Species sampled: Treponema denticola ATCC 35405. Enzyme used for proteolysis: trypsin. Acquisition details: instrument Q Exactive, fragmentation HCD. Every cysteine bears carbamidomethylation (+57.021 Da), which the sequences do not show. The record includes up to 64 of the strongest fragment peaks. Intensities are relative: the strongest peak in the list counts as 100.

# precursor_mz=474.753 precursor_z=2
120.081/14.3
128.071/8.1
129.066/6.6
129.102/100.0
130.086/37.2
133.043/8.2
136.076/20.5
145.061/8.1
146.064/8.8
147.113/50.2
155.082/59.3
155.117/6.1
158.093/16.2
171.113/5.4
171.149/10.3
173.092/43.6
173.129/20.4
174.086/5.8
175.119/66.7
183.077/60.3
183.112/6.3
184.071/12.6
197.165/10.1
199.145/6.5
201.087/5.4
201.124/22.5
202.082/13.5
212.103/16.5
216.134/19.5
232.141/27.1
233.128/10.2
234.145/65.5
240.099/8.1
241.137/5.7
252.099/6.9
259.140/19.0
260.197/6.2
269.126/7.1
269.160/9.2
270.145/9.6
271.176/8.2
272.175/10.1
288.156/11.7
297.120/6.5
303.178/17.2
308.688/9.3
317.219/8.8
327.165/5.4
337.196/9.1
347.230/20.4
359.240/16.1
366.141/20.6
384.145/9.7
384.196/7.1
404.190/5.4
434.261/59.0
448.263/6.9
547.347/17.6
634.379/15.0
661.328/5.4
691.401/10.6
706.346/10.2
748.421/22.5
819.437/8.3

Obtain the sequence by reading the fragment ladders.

The 2+ precursor at m/z 474.753 corresponds to a neutral mass of 947.491 Da.

From a start of water plus a proton (19.018), the y ions read from the C-terminal end:
y1 147.113: +128.095 = K
y2 234.145: +87.032 = S
y3 347.230: +113.085 = L/I
y4 434.261: +87.031 = S
y5 547.347: +113.086 = L/I
y6 634.379: +87.032 = S
y7 691.401: +57.022 = G
y8 748.421: +57.020 = G
Whole peptide (MH+) minus the last y ion: 200.08 = possibly A + E

Putting the steps together: (200.08 Da)GGSLSLSK. This is not a full sequence. L stands for leucine or isoleucine, which have the same mass.

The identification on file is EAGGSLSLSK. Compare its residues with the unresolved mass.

EA weighs 200.080, for the gap of 200.08.
The peptide's calculated mass is 947.492 Da.

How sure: high
Fragment annotation:
* 147.11 = y1
* 234.15 = y2
* 347.23 = y3
* 434.26 = y4
* 547.35 = y5
* 634.38 = y6
* 691.40 = y7
* 748.42 = y8
* 201.09 = b2
* 129.10 = y1-H2O
* 130.09 = y1-NH3
* 216.13 = y2-H2O
* 308.69 = y6-H2O^2
* 337.20 = y7-H2O^2
* 183.08 = b2-H2O
* 240.10 = b3-H2O
* 297.12 = b4-H2O
* 173.09 = a2
* 129.07 = int. AG
* 145.06 = int. GS
* 173.13 = int. SL-CO
* 183.11 = int. SL-H2O
* 184.07 = int. GGS-H2O
* 201.12 = int. SL
* 202.08 = int. GGS
* 270.15 = int. SLS-H2O
* 288.16 = int. SLS